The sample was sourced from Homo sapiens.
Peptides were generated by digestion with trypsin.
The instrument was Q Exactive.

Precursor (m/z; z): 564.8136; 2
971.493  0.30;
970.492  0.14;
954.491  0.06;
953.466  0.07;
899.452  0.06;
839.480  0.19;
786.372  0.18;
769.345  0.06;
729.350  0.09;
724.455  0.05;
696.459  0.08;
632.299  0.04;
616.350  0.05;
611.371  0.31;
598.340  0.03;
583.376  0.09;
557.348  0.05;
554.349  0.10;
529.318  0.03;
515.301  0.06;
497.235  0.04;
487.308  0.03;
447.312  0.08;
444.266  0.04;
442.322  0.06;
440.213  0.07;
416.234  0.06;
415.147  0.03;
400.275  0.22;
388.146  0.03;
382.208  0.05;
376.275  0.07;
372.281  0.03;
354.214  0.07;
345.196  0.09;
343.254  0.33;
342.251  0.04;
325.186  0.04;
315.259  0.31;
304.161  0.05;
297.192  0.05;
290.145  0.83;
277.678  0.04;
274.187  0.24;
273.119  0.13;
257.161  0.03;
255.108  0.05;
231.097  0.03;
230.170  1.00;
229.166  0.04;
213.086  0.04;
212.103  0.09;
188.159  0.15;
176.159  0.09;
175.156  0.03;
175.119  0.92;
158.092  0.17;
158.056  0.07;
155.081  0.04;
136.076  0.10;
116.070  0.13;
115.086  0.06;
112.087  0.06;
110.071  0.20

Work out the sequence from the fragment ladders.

The 2+ precursor ion, m/z 564.8136, has neutral mass 1127.613 Da.

Reading from the C-terminal end, the y series starts at water plus a proton (19.018):
y1 175.119: +156.101 = R
y2 290.145: +115.026 = D
y 632.299: +342.154 = a gap that this step does not resolve
y 729.350: +97.051 = P
y 786.372: +57.022 = G
Intact peptide (MH+) less the final y ion: 342.25 = L/I with the terminal +229.16

b-ion series, N-terminus onward, starting at 1.007 (a proton):
b1 343.254: +342.247 = L/I with the terminal +229.16
b2 400.275: +57.021 = G
b4 554.349: +154.074 = a gap consistent with G + P
b5 611.371: +57.022 = G
b6 724.455: +113.084 = L/I
b7 839.480: +115.025 = D
From: last b ion; to: whole peptide (MH+ - H2O); difference: 271.13 = a gap consistent with D + R

From b 554.349, y 632.299 and the neutral mass: 57.02 = G

Matched peptide: (+229.16)-LGPGGLDDR. Calculated mass: 1127.614 Da. The steps do not tell L from I, so the letters chosen there are not shown by the ladders.

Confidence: 99%
Fragment assignments: [(112.087, "imm(R-NH3)"), (155.081, "internal GP"), (158.092, "y1-NH3+"), (175.119, "y1+"), (212.103, "internal GPG"), (230.170, "cleaved tag"), (273.119, "y2-NH3+"), (290.145, "y2+"), (315.259, "a1+"), (325.186, "internal PGGL"), (343.254, "b1+"), (372.281, "a2+"), (388.146, "y3-NH3+"), (400.275, "b2+"), (440.213, "internal PGGLD"), (554.349, "b4+"), (583.376, "a5+"), (611.371, "b5+"), (632.299, "y6+"), (696.459, "a6+"), (724.455, "b6+"), (729.350, "y7+"), (769.345, "y8-NH3+"), (786.372, "y8+"), (839.480, "b7+")]